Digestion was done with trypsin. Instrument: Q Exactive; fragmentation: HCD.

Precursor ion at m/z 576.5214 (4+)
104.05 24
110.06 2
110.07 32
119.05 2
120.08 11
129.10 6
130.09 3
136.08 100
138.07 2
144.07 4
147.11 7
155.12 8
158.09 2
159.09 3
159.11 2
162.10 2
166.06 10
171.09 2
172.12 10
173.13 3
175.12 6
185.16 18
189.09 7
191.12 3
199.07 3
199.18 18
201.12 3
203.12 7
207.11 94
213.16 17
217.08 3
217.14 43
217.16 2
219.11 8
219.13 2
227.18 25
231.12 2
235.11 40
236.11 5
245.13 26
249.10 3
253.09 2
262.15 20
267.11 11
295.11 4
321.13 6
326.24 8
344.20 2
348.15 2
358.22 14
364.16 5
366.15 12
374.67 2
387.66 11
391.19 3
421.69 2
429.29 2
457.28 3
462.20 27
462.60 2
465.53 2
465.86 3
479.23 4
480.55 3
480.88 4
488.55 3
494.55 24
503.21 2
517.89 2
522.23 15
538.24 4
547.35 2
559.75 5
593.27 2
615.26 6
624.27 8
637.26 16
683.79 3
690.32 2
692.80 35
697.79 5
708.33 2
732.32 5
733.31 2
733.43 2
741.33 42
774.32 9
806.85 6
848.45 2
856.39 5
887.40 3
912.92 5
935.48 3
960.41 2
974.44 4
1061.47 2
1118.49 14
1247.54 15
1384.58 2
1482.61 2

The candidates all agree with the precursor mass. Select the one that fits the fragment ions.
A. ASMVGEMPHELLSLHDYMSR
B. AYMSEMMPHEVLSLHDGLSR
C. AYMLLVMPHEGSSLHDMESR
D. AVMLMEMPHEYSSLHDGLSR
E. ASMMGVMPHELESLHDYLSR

Best fit: C
In terms of matched b and y ions, the counts are 2 for A, 5 for B, 27 for C, 2 for D and 2 for E.

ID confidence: 0.99
What each peak is: {"imm(M)": 104.05, "imm(H)": 110.07, "imm(Y)": 136.08, "y1-NH3": 158.09, "int. SL-CO": 173.13, "y1": 175.12, "int. LV-CO": 185.16, "int. LL-CO": 199.18, "int. SL": 201.12, "int. VM-CO": 203.12, "a2": 207.11, "int. LV": 213.16, "int. ML-CO": 217.14, "int. LL": 227.18, "int. VM": 231.12, "b2": 235.11, "int. ML": 245.13, "int. HD": 253.09, "y2": 262.15, "int. YM": 295.11, "int. LLV": 326.24, "int. LVM": 344.20, "int. MLL": 358.22, "int. PHE": 364.16, "b3": 366.15, "y6^2+": 387.66, "y3": 391.19, "int. MLLV": 457.28, "y12^3+": 462.20, "b4": 479.23, "y13^3+": 494.55, "y4": 522.23, "y14^3+": 538.24, "y10^2+": 559.75, "y11-H2O^2+": 615.26, "y11^2+": 624.27, "y5": 637.26, "y12-H2O^2+": 683.79, "y18^3+": 690.32, "y12^2+": 692.80, "y13-H2O^2+": 732.32, "y13^2+": 741.33, "y6": 774.32, "y14^2+": 806.85, "y15^2+": 856.39, "y7": 887.40, "y16^2+": 912.92, "y8": 974.44, "y9": 1061.47, "y10": 1118.49, "y11": 1247.54, "y12": 1384.58}
Another precursor seems to contribute: DTSDWTSVLK (2+, m/z 576.28): y1 147.11, b2 217.08, y5 547.35, y6 733.43, y7 848.45, y8 935.48